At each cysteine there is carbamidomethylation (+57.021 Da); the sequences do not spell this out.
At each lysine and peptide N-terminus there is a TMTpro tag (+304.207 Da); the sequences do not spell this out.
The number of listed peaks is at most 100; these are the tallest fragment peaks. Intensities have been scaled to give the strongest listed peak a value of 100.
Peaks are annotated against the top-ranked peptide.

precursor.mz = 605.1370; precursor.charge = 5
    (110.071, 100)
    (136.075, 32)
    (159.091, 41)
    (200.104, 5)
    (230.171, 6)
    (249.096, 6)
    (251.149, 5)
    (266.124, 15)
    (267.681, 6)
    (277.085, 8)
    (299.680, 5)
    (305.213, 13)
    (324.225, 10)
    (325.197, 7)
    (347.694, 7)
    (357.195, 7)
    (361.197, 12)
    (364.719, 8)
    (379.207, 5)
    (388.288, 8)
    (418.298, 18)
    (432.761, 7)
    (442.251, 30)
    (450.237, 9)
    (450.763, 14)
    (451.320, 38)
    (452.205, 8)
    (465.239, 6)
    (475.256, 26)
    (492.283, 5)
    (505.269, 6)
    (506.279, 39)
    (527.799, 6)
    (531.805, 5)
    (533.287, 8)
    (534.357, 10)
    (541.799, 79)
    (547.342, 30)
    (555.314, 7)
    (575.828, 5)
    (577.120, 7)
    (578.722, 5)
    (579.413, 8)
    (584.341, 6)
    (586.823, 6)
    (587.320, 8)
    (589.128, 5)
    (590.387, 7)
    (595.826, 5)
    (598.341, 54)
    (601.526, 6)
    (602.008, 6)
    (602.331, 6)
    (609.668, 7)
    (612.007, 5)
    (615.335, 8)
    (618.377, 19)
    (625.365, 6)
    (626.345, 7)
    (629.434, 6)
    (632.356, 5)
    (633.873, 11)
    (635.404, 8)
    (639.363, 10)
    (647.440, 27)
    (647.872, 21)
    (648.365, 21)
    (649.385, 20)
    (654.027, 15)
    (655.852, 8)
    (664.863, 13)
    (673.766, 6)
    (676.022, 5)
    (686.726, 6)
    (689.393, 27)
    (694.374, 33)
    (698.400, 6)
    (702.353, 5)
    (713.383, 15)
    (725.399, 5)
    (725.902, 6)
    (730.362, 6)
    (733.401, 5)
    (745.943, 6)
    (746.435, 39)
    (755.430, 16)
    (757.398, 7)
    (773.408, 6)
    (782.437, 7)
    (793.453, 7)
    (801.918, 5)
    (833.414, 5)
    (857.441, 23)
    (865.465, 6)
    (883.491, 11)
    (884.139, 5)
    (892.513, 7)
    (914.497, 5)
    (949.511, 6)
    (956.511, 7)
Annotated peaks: 451.320 -> y1 +K, 299.680 -> y2(2+) +M(ox), 713.383 -> y3 +D, 357.195 -> y3(2+), 949.511 -> y5 +HV, 475.256 -> y5(2+), 531.805 -> y6(2+) +L, 595.826 -> y7(2+) +Q, 757.398 -> y9(2+) +WH, 505.269 -> y9(3+), 609.668 -> y12(3+) +VTL, 418.298 -> b1 +L, 547.342 -> b2 +E, 618.377 -> b3 +A, 746.435 -> b4 +Q, 883.491 -> b5 +H, 442.251 -> b5(2+), 506.279 -> b6(2+) +Q, 541.799 -> b7(2+) +A, 598.341 -> b8(2+) +L, 647.872 -> b9(2+) +V, 698.400 -> b10(2+) +T, 654.027 -> b14(3+), 534.357 -> y2-64, 267.681 -> y2-64(2+), 649.385 -> y3-64, 325.197 -> y3-64(2+), 586.823 -> y7-18(2+), 587.320 -> y7-17(2+), 655.852 -> y8-17(2+), 725.399 -> y9-64(2+), 533.287 -> b7-17(2+), 639.363 -> b9-17(2+), 689.393 -> b10-18(2+), 745.943 -> b11-18(2+), 590.387 -> a3, 601.526 -> prec-18(5+), 200.104 -> internal AQ, 251.149 -> internal LH, 266.124 -> internal QH, 379.207 -> internal HQL, 452.205 -> internal WHQ, 110.071 -> imm. H, 159.091 -> imm. W, 305.213 -> tag ion, 725.902 -> y9-64(2+)+i
Leading candidate: LEAQHQALVTLWHQLHVDM(ox)K
Estimated probability: 0.99
Mods: oxidation on M19
Precursor error: -1.0 ppm
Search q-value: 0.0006
Protein: Plectin (PLEC, Q15149)
Residues: 1009-1028
Taxon: Homo sapiens
Residues the ladder does not order: W12-H13, H16-V17

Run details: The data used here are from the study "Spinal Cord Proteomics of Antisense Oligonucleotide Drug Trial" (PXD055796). The biological material was derived from Homo sapiens. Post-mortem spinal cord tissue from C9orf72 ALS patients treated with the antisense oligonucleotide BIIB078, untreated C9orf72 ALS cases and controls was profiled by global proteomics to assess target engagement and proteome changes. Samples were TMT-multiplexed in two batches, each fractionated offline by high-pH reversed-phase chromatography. Sample conditions: run type: fraction series; material: spinal cord tissue; extract: high-pH reversed-phase peptide fraction; fraction: 24. Digestion was done with trypsin. Fragmentation by HCD; spectra measured on Orbitrap Astral.